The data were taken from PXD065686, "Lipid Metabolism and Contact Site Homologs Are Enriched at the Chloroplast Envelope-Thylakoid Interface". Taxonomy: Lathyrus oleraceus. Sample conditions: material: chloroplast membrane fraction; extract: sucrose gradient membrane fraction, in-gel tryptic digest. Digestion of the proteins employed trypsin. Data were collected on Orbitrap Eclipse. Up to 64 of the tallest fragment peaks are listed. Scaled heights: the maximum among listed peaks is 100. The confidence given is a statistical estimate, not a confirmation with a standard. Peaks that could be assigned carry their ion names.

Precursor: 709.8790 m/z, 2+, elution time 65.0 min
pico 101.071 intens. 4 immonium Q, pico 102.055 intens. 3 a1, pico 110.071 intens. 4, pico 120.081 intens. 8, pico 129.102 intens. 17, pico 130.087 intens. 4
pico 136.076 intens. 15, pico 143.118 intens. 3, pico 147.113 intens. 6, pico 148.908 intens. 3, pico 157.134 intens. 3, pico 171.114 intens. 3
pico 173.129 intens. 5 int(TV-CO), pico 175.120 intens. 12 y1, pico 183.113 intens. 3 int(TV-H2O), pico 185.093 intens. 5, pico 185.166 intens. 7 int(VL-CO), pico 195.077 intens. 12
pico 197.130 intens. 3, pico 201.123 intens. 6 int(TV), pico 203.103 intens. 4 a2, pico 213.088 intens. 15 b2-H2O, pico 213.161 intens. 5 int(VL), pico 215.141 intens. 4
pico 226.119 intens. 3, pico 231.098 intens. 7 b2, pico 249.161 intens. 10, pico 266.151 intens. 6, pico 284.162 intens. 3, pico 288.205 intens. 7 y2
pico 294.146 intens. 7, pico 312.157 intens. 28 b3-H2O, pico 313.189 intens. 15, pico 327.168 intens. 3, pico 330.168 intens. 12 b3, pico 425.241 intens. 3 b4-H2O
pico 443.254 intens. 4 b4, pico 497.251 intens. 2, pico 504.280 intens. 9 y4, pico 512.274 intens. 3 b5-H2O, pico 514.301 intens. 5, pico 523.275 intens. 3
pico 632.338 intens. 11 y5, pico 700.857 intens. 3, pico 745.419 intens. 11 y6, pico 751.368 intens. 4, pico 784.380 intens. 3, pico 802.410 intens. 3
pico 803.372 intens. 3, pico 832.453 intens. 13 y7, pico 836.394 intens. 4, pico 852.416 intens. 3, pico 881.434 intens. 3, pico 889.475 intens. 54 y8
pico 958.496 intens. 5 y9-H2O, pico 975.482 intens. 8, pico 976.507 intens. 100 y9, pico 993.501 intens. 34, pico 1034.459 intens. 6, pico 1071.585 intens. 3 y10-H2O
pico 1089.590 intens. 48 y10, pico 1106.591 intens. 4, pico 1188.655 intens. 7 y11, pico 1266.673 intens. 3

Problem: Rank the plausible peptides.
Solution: ETVLSGSLQSELR
Match confidence: 99%
Other contenders: nothing close

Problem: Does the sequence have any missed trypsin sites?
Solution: No, none.